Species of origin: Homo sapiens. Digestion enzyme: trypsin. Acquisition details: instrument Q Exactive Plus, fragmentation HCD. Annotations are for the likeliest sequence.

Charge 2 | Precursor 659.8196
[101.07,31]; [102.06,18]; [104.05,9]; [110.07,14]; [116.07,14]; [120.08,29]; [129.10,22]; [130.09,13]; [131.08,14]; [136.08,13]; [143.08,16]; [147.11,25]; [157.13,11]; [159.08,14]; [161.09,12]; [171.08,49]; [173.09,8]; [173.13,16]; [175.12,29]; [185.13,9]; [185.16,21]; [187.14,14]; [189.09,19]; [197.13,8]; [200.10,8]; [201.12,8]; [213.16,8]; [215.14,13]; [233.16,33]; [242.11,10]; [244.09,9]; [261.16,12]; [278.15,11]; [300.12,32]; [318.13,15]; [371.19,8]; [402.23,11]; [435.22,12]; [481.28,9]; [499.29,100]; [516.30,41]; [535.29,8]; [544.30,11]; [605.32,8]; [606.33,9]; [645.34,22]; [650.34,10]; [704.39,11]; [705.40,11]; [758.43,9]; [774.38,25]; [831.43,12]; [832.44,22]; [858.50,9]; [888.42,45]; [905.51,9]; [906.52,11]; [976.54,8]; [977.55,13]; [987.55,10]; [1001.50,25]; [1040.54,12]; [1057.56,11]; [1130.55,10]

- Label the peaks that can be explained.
  175.12: y1 +R
516.30: y4 +PLM
645.34: y5 +E
774.38: y6 +E
888.42: y7 +N
1001.50: y8 +L
1130.55: y9 +E
189.09: b2 +ST
318.13: b3 +E
171.08: b2-H2O
300.12: b3-H2O
161.09: a2
102.06: immonium E
104.05: immonium M

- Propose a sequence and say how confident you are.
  {"STELNEEPLMR": "99%"}

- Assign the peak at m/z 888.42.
  The peak at m/z 888.42 is y7: the last 7 residues (NEEPLMR), charge 1+.

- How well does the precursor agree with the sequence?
  +0.9 ppm, based on a calculated m/z of 659.8190.